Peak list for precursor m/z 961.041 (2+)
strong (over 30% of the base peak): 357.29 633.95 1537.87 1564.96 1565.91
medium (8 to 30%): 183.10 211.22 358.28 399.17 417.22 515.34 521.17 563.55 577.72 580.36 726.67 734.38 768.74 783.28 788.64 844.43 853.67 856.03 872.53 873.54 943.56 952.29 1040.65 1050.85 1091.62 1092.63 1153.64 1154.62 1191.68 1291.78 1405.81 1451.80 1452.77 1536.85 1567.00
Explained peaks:
357.29,y3+ +PIK
768.74,y7+
788.64,y15++
872.53,b8+
1040.65,b10+ +PA
1153.64,b11+ +L
633.95,b12++ +I
1451.80,b14+ +AN
726.67,b14++
1564.96,b15+ +I
844.43,a8+
1536.85,a15+
952.29,precursor-H2O++
358.28,y3+ M+1
873.54,b8+ M+1
1154.62,b11+ M+1
1565.91,b15+ M+1
Peptide: SEEGDRVVPALIANIPIK [probable, 90%]
Modified residues: none
Monoisotopic mass: 1920.0680 Da
Cleavages seen: 7 of 17
Protein match: Cell division topological specificity factor (minE, B8I6C0)
Neutral mass: 1920.067 Da
Order not fixed by the main ion series: S1-E3, G4-V8, P9-A10, A13-N14, P16-K18

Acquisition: Experimental condition: organism: Ruminiclostridium cellulolyticum + Desulfovibrio vulgaris + Methanospirillum hungatei + Methanosaeta concilii; strain: H10 + Hildenborough + JF-1 + GP6; material: cells (quad-culture cell pellet); medium: modified VM medium with 10 g/L cellulose. enzyme=trypsin. The spectra come from LTQ Orbitrap Elite, and fragmentation was by HCD. MS2 resolution: low (0.5 m/z tolerance).